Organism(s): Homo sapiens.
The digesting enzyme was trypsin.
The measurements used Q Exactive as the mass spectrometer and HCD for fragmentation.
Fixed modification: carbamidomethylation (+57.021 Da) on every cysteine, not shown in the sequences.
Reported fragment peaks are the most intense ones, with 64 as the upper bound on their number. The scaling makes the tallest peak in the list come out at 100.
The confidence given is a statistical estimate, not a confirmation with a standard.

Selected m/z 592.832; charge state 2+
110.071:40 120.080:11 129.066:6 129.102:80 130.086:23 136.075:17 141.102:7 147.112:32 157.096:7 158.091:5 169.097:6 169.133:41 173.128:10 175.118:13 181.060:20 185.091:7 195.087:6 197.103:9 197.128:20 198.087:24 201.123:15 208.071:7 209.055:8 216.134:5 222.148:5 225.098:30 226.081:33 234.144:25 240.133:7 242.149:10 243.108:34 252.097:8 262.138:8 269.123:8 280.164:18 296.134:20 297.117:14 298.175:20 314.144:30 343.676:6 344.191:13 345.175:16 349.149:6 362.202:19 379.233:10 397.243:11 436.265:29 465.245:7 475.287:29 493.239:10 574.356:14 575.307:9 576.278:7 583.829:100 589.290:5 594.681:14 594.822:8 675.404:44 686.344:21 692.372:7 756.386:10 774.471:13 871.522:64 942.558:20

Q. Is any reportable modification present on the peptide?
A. No, none to report.

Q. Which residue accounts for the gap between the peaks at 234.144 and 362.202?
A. They sit 128.058 apart, and that matches glutamine (Q) (residue mass 128.059).

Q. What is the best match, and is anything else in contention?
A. QNAPVTVIQSK, probability 0.99

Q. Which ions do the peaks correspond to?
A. 129.10 = y1-H2O+; 130.09 = y1-NH3+; 141.10 = AP-CO internal; 147.11 = y1+; 169.10 = AP internal; 169.13 = PV-CO internal; 173.13 = VT-CO internal; 197.13 = PV internal; 201.12 = VT internal; 216.13 = y2-H2O+; 225.10 = b2-H2O+; 226.08 = b2-NH3+; 234.14 = y2+; 242.15 = IQ internal; 243.11 = b2+; 280.16 = PVT-H2O internal; 296.13 = b3-H2O+; 297.12 = b3-NH3+; 298.18 = PVT internal; 314.14 = b3+; 344.19 = y3-H2O+; 345.18 = y3-NH3+; 362.20 = y3+; 397.24 = PVTV internal; 436.27 = y8++; 475.29 = y4+; 493.24 = b5-NH3+; 574.36 = y5+; 583.83 = prec-H2O++; 675.40 = y6+; 692.37 = b7-H2O+; 774.47 = y7+; 871.52 = y8+; 942.56 = y9+

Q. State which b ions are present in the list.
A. b2 and b3.

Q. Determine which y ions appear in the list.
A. y1, y2, y3, y4, y5, y6, y7, y8 and y9.

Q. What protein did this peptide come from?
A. AT-rich interactive domain-containing protein 2 (ARID2, Q68CP9), residues 696 to 706.

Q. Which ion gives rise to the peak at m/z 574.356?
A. m/z 574.356, ion y5+, the last 5 residues (VIQSK), charge 1+.